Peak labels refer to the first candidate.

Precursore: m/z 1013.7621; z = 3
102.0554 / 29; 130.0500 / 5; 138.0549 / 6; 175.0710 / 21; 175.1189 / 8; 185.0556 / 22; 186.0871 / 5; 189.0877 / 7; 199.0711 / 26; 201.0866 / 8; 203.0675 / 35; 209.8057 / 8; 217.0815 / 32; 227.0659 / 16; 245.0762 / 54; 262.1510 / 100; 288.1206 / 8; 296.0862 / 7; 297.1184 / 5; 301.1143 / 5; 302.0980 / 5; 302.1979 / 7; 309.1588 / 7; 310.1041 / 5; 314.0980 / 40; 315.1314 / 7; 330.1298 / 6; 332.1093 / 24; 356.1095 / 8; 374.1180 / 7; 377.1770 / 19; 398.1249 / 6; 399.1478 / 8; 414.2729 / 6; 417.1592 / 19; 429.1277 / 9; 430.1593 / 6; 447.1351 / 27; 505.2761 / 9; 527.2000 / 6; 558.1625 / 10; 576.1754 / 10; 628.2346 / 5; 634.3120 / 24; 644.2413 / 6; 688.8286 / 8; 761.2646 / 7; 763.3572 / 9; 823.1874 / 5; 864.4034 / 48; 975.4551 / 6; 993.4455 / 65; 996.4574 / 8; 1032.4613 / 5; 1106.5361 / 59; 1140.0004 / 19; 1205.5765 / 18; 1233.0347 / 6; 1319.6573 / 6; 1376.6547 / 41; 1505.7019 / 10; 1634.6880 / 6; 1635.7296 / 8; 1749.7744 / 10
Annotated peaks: Imm-E at 102.0554, a2 at 175.0710, y1 at 175.1189, b2-H2O at 185.0556, internal-GQ at 186.0871, internal-SE-CO at 189.0877, internal-SE-H2O at 199.0711, internal-EA at 201.0866, b2 at 203.0675, internal-SE at 217.0815, internal-ED-H2O at 227.0659, internal-ED at 245.0762, y2 at 262.1510, internal-SEA at 288.1206, internal-EGQ-H2O at 297.1184, internal-EGN at 301.1143, internal-DEG at 302.0980, b3-H2O at 314.0980, internal-EGQ at 315.1314, internal-EAE at 330.1298, b3 at 332.1093, internal-EDE-H2O at 356.1095, internal-EDE at 374.1180, y3 at 377.1770, internal-SEAE at 417.1592, b4-H2O at 429.1277, internal-DEGQ at 430.1593, b4 at 447.1351, y4 at 505.2761, b5-H2O at 558.1625, b5 at 576.1754, y5 at 634.3120, y12++ at 688.8286, b7 at 761.2646, y6 at 763.3572, y7 at 864.4034, y8-H2O at 975.4551, y8 at 993.4455, y17++ at 996.4574, y9 at 1106.5361, y20++ at 1140.0004, y11 at 1319.6573, y12 at 1376.6547, y13 at 1505.7019, y15 at 1749.7744
Likeliest peptide: DSEDEGQSEAEIDEEGNVIETEEKDSR
Match confidence: high, 99%
Alternative assignments: n/a
Precursor error: +1.6 ppm
Share of listed intensity explained: 87%
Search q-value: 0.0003
Species: Phaeodactylum tricornutum

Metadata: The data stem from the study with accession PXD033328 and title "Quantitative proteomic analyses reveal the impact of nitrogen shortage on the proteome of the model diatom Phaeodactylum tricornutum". Source organism: Phaeodactylum tricornutum. Experimental condition: strain: Pt1 CCMP2561; material: cells; time: 7 days. Protease: trypsin. Precursors were fragmented using HCD; instrument: Q Exactive HF.